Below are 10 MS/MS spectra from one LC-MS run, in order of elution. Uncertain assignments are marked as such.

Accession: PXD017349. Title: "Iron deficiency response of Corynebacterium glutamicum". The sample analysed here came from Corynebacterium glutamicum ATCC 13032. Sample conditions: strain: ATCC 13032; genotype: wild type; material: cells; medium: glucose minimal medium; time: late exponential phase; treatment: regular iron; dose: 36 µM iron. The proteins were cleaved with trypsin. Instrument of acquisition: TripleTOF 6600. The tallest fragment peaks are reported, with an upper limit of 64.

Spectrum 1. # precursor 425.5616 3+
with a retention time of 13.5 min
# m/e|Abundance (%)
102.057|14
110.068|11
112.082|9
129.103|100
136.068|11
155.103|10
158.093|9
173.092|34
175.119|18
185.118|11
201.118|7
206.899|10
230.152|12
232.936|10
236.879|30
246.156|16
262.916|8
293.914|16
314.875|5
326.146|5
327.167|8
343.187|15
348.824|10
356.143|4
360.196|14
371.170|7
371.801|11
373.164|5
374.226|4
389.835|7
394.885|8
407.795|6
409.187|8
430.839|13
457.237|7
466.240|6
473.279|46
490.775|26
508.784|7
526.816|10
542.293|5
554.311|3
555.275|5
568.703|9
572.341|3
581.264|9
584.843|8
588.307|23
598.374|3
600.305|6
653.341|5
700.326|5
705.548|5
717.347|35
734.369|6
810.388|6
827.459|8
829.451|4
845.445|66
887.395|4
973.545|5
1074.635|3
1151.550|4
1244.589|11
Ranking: unknown

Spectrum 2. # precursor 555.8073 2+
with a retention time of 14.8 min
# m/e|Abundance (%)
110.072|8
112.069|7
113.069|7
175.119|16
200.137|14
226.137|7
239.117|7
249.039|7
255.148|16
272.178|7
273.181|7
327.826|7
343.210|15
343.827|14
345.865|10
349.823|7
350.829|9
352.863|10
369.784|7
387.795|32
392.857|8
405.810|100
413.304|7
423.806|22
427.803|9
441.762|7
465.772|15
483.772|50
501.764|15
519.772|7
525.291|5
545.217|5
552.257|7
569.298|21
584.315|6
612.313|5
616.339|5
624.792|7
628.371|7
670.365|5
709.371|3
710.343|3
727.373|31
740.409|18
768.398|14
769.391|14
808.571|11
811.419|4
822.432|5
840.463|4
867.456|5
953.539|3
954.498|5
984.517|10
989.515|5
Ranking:
  NLRGTPEAPR	strong
Chemical formula: C46H79N17O15 | Calculated monoisotopic mass: 1109.5942 Da | Explained intensity: 23% | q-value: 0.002 | From protein: Large ribosomal subunit protein uL18 (rplR, Q8NSX6) | Order taken from the database: N1-R3, G4-T5, P6-E7, A8-P9
Annotation:
727.373,y7
569.298,y5
740.409,a7
175.119,y1
255.148,y2-17
343.210,y3
200.137,a2
768.398,b7
709.371,y7-18
710.343,y7-17

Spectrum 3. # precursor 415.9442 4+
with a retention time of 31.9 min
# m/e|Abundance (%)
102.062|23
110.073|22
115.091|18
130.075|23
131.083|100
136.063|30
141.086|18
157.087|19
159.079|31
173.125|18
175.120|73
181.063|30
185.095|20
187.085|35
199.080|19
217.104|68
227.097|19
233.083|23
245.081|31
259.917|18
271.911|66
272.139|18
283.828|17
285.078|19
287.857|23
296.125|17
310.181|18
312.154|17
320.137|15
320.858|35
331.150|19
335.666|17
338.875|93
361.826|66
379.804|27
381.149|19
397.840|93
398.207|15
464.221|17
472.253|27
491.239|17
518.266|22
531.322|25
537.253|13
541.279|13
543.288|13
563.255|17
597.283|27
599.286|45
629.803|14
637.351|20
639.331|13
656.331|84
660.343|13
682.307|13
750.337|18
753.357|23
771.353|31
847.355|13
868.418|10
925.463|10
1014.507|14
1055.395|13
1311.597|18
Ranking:
  DDFSASLGFTDRSSR	weak
Annotation:
175.120,y1
868.418,y7
925.463,y8

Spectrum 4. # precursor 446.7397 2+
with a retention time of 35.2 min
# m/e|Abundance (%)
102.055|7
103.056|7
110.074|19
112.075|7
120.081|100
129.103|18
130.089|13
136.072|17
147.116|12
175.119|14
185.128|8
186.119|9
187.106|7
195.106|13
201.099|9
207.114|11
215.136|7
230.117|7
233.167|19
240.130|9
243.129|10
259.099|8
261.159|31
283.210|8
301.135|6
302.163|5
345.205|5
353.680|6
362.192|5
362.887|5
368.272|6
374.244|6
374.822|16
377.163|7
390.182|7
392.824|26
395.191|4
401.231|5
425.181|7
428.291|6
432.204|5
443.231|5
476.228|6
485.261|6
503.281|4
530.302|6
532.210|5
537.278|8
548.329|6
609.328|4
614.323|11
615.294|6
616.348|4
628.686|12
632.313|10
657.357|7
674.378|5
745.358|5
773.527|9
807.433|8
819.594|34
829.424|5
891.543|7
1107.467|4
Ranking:
  FIEELGGK	weak
Annotation:
120.081,immonium F
261.159,b2
233.167,a2
129.103,y1-18
614.323,b5-18
632.313,y6
102.055,immonium E
187.106,y2-17
615.294,y6-17
374.244,y4
485.261,internal-IEEL
503.281,y5

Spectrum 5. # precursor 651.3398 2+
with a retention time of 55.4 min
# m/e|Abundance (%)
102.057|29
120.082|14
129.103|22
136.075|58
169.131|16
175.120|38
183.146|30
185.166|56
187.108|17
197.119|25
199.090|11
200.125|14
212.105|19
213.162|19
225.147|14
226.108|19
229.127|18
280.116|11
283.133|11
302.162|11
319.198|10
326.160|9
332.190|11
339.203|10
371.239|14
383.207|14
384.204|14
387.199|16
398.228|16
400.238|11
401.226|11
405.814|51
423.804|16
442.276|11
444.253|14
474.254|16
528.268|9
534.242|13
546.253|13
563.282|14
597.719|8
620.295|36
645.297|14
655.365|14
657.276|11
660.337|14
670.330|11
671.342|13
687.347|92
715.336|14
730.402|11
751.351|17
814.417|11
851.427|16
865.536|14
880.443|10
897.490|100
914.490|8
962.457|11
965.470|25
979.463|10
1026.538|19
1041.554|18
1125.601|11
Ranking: unidentified

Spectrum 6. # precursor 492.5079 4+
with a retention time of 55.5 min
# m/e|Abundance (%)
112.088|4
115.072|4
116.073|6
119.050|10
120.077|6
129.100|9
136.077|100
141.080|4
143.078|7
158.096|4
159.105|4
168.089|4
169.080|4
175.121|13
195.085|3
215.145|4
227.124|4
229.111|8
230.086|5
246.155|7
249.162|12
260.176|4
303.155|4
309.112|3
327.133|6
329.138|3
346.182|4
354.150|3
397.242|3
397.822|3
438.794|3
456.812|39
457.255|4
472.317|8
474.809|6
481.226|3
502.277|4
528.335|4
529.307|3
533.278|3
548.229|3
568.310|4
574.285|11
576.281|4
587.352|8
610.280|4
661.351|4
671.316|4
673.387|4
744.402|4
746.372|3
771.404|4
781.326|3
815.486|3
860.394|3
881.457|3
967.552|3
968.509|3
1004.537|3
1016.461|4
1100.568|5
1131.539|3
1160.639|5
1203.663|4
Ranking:
  YLADNNVDRYRDLIAR	very weak
Annotation:
136.077,immonium Y
175.121,y1
249.162,a2
587.352,y5
472.317,y4
246.155,y2
1160.639,y9-17
112.088,immonium R-17
502.277,y12^3
744.402,y12-17^2

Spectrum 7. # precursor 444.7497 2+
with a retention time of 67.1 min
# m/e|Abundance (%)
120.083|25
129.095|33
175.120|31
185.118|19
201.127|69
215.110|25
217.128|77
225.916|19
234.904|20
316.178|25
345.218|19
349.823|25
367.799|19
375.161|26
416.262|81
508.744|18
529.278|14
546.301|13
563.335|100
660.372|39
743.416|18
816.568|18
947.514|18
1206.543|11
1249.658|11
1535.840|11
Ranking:
  DLPFALGR	strong
Chemical formula: C41H65N11O11 | Calculated monoisotopic mass: 887.4865 Da | Explained intensity: 51% | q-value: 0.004 | From protein: Thiol peroxidase (tpx, Q8NRG3) | Order taken from the database: D1-L2, L6-G7
Annotation:
563.335,y5
416.262,y4
201.127,a2
660.372,y6
175.120,y1
120.083,immonium F
215.110,y2-17
345.218,y3
546.301,y5-17

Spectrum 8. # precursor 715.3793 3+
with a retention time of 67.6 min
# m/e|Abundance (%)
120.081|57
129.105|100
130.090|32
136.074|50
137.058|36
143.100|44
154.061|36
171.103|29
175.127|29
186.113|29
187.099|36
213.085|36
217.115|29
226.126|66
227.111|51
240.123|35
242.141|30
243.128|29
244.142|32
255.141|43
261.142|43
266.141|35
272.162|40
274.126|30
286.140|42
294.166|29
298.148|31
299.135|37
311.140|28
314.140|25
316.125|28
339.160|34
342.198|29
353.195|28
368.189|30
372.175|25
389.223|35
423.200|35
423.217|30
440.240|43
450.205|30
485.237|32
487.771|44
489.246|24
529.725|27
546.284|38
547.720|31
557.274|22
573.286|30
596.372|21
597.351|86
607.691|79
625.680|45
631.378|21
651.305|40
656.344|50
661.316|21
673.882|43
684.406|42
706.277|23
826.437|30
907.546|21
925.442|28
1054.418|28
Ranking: no confident match

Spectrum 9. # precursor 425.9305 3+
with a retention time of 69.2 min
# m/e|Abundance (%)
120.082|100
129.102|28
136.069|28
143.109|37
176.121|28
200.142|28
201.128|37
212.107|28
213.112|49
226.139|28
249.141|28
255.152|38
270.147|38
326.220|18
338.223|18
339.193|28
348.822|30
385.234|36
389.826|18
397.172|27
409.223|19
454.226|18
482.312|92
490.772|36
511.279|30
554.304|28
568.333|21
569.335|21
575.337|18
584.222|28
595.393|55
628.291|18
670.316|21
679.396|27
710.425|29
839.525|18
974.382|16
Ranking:
  LPNIKDLPLPR	moderate
Annotation:
482.312,y4
595.393,y5
710.425,y6

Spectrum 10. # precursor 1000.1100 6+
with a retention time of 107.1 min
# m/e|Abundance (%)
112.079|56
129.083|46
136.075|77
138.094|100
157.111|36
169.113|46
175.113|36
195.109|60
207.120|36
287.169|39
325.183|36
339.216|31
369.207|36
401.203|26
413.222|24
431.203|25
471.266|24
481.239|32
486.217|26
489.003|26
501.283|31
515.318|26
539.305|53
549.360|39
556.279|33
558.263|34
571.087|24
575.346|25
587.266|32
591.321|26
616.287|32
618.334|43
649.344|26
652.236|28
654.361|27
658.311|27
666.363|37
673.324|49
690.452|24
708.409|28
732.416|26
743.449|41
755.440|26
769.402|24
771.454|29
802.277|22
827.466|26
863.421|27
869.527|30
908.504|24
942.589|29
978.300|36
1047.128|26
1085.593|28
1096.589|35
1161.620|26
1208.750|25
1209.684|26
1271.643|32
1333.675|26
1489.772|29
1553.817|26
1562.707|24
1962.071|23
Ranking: no reliable match